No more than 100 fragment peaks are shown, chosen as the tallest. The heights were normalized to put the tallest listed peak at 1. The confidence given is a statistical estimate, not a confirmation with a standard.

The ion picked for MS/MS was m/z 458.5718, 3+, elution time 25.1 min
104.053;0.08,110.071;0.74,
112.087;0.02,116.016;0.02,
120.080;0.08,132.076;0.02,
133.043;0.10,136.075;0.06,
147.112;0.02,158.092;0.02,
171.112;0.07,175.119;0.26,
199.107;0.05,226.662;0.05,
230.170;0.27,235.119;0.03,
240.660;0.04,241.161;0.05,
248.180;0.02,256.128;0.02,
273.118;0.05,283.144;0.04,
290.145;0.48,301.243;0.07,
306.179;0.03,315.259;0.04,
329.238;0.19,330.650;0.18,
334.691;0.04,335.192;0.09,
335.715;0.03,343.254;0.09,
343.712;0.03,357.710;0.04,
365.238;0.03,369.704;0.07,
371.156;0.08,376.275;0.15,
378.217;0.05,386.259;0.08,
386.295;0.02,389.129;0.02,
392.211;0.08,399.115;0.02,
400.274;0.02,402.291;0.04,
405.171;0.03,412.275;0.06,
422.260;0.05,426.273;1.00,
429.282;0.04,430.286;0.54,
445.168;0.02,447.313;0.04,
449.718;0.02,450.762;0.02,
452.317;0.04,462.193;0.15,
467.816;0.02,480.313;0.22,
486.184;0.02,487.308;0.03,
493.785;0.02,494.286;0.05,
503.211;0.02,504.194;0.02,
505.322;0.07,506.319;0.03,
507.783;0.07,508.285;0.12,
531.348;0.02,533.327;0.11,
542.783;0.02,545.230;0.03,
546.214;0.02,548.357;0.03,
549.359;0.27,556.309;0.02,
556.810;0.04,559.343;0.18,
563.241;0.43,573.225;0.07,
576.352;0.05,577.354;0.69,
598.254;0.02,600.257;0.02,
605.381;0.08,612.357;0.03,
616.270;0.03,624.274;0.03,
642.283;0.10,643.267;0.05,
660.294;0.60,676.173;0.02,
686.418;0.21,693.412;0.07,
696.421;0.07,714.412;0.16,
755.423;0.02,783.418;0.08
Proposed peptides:
1. (+229.16)-VTFHPTGDDR (very high, 99%)
Molecular formula: C57[13C]4H93N16[15N]O19
Precursor mass error: -0.2 ppm
Cleavages seen: 9 of 9
From protein: Collagen type XII alpha 1 chain (COL12A1, A0ABI7XGY5)
Location: 1119-1128
Observed mass: 1372.694 Da
Order not fixed by the main ion series: none
Interpreted peaks:
m/z 175.12: y1
m/z 290.15: y2
m/z 405.17: y3
m/z 462.19: y4
m/z 563.24: y5
m/z 660.29: y6
m/z 330.65: y6++
m/z 329.24: b1
m/z 430.29: b2
m/z 577.35: b3
m/z 714.41: b4
m/z 357.71: b4++
m/z 542.78: b8++
m/z 158.09: y1-NH3
m/z 273.12: y2-NH3
m/z 445.17: y4-NH3
m/z 545.23: y5-H2O
m/z 546.21: y5-NH3
m/z 642.28: y6-H2O
m/z 643.27: y6-NH3
m/z 412.28: b2-H2O
m/z 559.34: b3-H2O
m/z 301.24: a1
m/z 402.29: a2
m/z 549.36: a3
m/z 686.42: a4
m/z 171.11: int. PT-CO
m/z 199.11: int. PT
m/z 235.12: int. HP
m/z 256.13: int. PTG
m/z 371.16: int. PTGD
m/z 389.13: int. TGDD
m/z 486.18: int. PTGDD
m/z 110.07: H immonium
m/z 112.09: R-NH3 immonium
m/z 120.08: F immonium
m/z 230.17: cleaved tag

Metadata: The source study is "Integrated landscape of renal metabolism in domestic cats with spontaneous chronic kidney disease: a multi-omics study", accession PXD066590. The biological material was derived from Felis catus. Experimental condition: material: kidney medulla. Digestion was done with trypsin. MS instrument: Orbitrap Fusion Lumos.